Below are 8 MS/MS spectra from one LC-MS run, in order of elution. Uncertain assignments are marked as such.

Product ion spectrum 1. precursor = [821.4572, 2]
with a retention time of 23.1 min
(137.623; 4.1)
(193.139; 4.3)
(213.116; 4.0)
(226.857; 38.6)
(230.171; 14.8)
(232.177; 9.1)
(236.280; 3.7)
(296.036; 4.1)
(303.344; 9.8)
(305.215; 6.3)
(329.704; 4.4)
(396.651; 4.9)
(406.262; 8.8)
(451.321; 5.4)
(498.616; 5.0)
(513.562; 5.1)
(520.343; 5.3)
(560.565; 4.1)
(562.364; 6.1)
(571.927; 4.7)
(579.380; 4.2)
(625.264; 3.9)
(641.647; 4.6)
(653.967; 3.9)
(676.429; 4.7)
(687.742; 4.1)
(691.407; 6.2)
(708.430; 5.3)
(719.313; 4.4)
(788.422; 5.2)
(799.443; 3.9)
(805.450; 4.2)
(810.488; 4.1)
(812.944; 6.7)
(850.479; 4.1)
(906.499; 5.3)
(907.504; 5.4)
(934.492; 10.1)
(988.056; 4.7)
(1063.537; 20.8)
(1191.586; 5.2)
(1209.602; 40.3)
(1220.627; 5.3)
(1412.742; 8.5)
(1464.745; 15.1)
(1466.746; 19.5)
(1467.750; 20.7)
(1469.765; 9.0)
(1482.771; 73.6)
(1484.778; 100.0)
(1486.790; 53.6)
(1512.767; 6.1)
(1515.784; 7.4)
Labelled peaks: {"305.215": "tag ion", "406.262": "b(1)", "451.321": "y(1)", "562.364": "b(2)", "579.380": "y(2)", "691.407": "b(3)", "788.422": "b(4)-NH3", "805.450": "b(4)", "812.944": "p-NH3^2+", "906.499": "a(5)", "907.504": "a(5) isotope", "934.492": "b(5)", "1063.537": "b(6)", "1191.586": "b(7)"}
Potential peptides: {"[+304.2071]-TRENEEQK[+304.2071]": "90%"}
Share of listed intensity explained: 16% | From protein: Glutamate dehydrogenase 1, mitochondrial (Glud1, P10860) | Measured neutral mass: 1640.900 Da

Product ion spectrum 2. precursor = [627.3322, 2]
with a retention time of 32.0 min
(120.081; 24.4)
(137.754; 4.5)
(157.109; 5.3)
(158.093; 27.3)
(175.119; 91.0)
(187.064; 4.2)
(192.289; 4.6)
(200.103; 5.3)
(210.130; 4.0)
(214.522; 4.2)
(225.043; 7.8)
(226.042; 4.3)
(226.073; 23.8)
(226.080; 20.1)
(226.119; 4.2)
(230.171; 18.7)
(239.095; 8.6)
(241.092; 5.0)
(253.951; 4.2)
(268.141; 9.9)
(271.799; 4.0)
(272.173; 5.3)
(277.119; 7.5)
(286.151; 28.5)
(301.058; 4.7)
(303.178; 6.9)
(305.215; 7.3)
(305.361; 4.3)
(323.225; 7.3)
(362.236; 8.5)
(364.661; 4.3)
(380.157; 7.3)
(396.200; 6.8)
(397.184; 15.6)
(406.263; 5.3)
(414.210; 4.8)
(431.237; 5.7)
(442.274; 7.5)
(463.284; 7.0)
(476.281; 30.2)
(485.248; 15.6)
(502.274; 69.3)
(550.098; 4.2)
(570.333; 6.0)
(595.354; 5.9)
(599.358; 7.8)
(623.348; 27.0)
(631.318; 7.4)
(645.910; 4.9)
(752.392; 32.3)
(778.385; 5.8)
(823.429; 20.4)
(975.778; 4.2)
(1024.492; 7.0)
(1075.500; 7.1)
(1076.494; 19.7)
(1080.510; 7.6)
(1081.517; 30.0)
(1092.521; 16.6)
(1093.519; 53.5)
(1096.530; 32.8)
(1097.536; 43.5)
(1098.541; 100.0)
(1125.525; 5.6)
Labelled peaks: {"120.081": "imm(F)", "157.109": "y(1)-H2O", "158.093": "y(1)-NH3", "175.119": "y(1)", "200.103": "internal-AQ", "277.119": "internal-FE", "286.151": "y(2)-NH3", "303.178": "y(2)", "305.215": "tag ion", "362.236": "b(1)", "414.210": "y(3)-NH3", "431.237": "y(3)", "476.281": "b(2)", "485.248": "y(4)-NH3", "502.274": "y(4)", "595.354": "a(3)", "623.348": "b(3)", "631.318": "y(5)", "752.392": "b(4)", "778.385": "y(6)", "823.429": "b(5)"}
Potential peptides: {"[+304.2071]-GNFEAQQR": "99%"}
Share of listed intensity explained: 44% | From protein: Hermansky-Pudlak syndrome 5 protein homolog (Saa4, Q7TMC3) | Measured neutral mass: 1252.650 Da

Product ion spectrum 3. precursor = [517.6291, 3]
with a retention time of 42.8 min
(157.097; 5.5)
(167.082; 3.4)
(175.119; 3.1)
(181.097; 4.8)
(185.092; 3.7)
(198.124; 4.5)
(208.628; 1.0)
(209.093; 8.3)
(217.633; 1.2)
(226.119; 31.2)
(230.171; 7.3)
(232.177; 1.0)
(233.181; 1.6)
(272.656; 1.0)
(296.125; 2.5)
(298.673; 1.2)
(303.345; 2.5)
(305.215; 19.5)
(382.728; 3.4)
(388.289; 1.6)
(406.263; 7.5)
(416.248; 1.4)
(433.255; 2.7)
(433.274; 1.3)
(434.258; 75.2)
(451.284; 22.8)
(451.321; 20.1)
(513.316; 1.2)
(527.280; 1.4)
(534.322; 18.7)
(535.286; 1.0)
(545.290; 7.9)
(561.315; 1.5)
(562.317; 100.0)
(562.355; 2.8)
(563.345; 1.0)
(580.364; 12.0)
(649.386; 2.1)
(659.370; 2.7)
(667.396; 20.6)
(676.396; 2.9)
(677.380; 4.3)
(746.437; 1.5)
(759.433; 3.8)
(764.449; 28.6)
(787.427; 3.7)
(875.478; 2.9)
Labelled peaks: {"157.097": "internal-PS-CO", "167.082": "internal-PS-H2O", "185.092": "internal-PS", "198.124": "internal-QP-CO", "226.119": "internal-QP", "305.215": "tag ion", "382.728": "y(4)^2+", "406.263": "a(1)", "434.258": "b(1)", "451.321": "y(1)", "534.322": "a(2)", "545.290": "b(2)-NH3", "562.317": "b(2)", "562.355": "y(2)-H2O", "580.364": "y(2)", "649.386": "y(3)-H2O", "659.370": "b(3)", "667.396": "y(3)", "746.437": "y(4)-H2O", "759.433": "a(4)", "764.449": "y(4)", "787.427": "b(4)", "875.478": "y(5)-NH3"}
Potential peptides: {"[+304.2071]-EQPQPSEK[+304.2071]": "99%"}
Share of listed intensity explained: 83% | From protein: G protein-regulated inducer of neurite outgrowth 1 (Gprin1, A0A8I6AJM0) | Measured neutral mass: 1549.865 Da

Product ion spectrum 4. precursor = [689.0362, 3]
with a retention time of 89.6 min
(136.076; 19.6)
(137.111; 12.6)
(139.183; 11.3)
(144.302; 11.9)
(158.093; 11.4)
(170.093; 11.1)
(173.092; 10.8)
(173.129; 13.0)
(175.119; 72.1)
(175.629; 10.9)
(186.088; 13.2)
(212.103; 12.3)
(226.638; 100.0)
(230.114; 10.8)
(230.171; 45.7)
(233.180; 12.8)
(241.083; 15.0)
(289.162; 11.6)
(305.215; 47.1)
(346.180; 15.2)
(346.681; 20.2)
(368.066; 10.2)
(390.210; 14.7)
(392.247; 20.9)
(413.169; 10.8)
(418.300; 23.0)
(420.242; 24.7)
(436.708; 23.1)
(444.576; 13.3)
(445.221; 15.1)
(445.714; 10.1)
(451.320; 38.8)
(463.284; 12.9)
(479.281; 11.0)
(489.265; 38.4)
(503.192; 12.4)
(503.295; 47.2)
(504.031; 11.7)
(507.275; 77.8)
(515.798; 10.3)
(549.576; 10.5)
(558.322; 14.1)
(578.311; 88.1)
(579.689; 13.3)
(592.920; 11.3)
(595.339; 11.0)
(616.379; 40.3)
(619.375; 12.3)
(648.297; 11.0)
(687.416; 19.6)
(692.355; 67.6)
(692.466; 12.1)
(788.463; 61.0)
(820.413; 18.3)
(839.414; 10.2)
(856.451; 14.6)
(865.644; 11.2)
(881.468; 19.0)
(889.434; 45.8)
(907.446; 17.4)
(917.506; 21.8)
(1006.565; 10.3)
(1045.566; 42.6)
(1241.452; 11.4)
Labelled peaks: {"158.093": "y(1)-NH3", "173.092": "internal-TA", "175.119": "y(1)", "186.088": "internal-AN", "289.162": "y(2)", "305.215": "tag ion", "390.210": "y(3)", "392.247": "a(1)", "420.242": "b(1)", "479.281": "a(2)", "489.265": "b(2)-H2O", "503.295": "y(4)", "507.275": "b(2)", "578.311": "b(3)", "616.379": "y(5)", "687.416": "y(6)", "692.355": "b(4)", "788.463": "y(7)", "820.413": "b(5)", "889.434": "b(6)-H2O", "907.446": "b(6)", "917.506": "y(8)", "1045.566": "y(9)"}
Potential peptides: {"[+304.2071]-DSANQSIQETAILTNR": "99%"}
Share of listed intensity explained: 55% | From protein: Rho GTPase activating protein 31 (Arhgap31, D4A987) | Measured neutral mass: 2064.087 Da

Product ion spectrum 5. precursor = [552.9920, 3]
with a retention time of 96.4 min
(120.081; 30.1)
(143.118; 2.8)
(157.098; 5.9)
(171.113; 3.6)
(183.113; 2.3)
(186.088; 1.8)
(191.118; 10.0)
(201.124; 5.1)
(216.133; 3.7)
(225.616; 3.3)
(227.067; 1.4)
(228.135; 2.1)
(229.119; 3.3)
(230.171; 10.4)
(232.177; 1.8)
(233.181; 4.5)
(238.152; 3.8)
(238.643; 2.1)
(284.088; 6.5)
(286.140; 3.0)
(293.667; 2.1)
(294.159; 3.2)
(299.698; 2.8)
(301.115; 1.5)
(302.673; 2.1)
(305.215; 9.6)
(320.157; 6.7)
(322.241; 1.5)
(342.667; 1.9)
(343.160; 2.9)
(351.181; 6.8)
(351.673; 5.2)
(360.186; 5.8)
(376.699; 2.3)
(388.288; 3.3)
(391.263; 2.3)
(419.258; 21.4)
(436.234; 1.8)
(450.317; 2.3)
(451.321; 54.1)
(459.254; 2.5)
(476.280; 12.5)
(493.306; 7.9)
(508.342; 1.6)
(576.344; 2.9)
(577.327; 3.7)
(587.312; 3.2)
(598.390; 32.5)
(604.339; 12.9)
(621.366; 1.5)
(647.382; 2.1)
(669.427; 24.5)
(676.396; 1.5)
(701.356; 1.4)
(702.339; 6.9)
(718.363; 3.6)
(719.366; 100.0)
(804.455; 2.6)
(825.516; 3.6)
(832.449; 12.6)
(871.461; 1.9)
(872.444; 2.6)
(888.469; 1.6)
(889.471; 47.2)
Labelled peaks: {"120.081": "imm(F)", "143.118": "internal-LG-CO", "157.098": "internal-GV", "171.113": "internal-LG", "186.088": "internal-GQ", "201.124": "internal-DL-CO", "228.135": "internal-GVA", "229.119": "internal-DL", "286.140": "internal-DLG", "299.698": "y(2)^2+", "301.115": "internal-GQD", "305.215": "tag ion", "391.263": "a(1)", "419.258": "b(1)", "451.321": "y(1)", "459.254": "b(2)-NH3", "476.280": "b(2)", "576.344": "a(3)", "587.312": "b(3)-NH3", "598.390": "y(2)", "604.339": "b(3)", "669.427": "y(3)", "701.356": "b(4)-H2O", "702.339": "b(4)-NH3", "719.366": "b(4)", "804.455": "a(5)", "825.516": "y(5)", "832.449": "b(5)", "871.461": "b(6)-H2O", "872.444": "b(6)-NH3", "889.471": "b(6)"}
Potential peptides: {"[+304.2071]-NGQDLGVAFK[+304.2071]": "99%"}
Share of listed intensity explained: 78% | From protein: Heterogeneous nuclear ribonucleoprotein U (Hnrnpu, Q6IMY8) | Measured neutral mass: 1655.954 Da

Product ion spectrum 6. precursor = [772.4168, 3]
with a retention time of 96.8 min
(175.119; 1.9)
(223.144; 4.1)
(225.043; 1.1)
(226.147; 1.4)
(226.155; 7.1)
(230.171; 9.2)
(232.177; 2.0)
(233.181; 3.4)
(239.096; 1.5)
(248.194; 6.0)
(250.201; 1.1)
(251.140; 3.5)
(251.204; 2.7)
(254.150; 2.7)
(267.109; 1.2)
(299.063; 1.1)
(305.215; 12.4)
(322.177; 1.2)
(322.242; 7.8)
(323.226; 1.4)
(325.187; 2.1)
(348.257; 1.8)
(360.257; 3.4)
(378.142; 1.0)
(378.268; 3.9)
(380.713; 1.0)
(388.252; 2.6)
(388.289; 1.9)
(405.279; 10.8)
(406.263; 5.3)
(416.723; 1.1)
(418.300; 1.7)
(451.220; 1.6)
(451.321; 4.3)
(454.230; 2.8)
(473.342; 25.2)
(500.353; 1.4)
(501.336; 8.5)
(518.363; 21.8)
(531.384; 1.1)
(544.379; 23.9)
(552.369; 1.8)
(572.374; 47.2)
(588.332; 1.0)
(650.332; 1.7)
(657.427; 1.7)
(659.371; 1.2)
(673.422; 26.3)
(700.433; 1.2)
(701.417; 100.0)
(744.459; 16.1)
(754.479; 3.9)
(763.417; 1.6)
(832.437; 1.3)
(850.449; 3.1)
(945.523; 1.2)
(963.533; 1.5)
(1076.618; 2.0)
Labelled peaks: {"305.215": "tag ion", "406.263": "a(1)", "451.321": "y(1)", "552.369": "y(2)", "650.332": "b(3)", "763.417": "b(4)", "832.437": "b(5)-H2O", "850.449": "b(5)", "945.523": "b(6)-H2O", "963.533": "b(6)", "1076.618": "b(7)"}
Potential peptides: {"[+304.2071]-EESISILHEEYETK[+304.2071]": "90%"}
Share of listed intensity explained: 9% | From protein: Golgin subfamily A member 4 (Golga4, Q5U4E6) | Measured neutral mass: 2314.229 Da

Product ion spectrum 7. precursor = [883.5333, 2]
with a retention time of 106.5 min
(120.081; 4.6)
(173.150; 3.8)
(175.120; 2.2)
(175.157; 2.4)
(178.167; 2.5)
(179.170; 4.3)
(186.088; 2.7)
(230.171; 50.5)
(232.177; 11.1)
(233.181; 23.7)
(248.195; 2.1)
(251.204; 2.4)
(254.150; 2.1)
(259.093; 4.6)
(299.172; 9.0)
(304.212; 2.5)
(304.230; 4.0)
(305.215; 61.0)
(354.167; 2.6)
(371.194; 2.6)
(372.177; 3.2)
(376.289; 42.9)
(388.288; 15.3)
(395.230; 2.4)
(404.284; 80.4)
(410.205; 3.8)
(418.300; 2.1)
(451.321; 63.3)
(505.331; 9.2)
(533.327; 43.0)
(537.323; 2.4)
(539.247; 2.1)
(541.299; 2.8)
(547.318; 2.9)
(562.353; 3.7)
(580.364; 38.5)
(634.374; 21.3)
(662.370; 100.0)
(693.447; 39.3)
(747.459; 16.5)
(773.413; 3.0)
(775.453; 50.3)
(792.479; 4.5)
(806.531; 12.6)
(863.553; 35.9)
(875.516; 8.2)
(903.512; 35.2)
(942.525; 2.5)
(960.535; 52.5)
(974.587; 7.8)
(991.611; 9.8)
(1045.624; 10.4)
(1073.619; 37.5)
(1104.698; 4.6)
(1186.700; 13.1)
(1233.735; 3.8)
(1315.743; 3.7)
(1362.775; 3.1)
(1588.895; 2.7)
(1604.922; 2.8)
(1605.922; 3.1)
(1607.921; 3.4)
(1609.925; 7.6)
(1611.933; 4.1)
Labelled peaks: {"186.088": "internal-QG", "259.093": "internal-EE", "299.172": "internal-LQG", "305.215": "tag ion", "354.167": "internal-EEL-H2O", "371.194": "internal-ELQ", "372.177": "internal-EEL", "376.289": "a(1)", "404.284": "b(1)", "451.321": "y(1)", "505.331": "a(2)", "533.327": "b(2)", "562.353": "y(2)-H2O", "580.364": "y(2)", "634.374": "a(3)", "662.370": "b(3)", "693.447": "y(3)", "747.459": "a(4)", "775.453": "b(4)", "806.531": "y(4)", "863.553": "y(5)", "875.516": "a(5)", "903.512": "b(5)", "942.525": "b(6)-H2O", "960.535": "b(6)", "974.587": "y(6)-NH3", "991.611": "y(6)", "1045.624": "a(7)", "1073.619": "b(7)", "1104.698": "y(7)", "1186.700": "b(8)", "1233.735": "y(8)", "1315.743": "b(9)", "1362.775": "y(9)"}
Potential peptides: {"[+304.2071]-VEELQGLLEK[+304.2071]": "99%"}
Share of listed intensity explained: 82% | From protein: Liprin-alpha-4 (Ppfia4, Q91Z80) | Measured neutral mass: 1765.052 Da

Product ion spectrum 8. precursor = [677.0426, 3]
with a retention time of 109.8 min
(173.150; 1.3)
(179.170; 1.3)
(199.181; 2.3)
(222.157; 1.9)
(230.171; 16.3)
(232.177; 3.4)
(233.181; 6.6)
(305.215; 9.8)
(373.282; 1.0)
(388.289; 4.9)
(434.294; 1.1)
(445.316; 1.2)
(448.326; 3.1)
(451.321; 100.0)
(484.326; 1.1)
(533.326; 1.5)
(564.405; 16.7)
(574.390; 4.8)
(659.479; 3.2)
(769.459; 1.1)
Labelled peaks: {"305.215": "tag ion", "484.326": "y(4)", "533.326": "b(2)", "769.459": "y(7)"}
Potential peptides: {"[+304.2071]-LDWGNEQLGLDLVPR": "60%"}
Measured neutral mass: 2028.106 Da

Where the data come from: The material is from Rattus norvegicus. Proteins were digested with trypsin. Instrument: Orbitrap Fusion, HCD.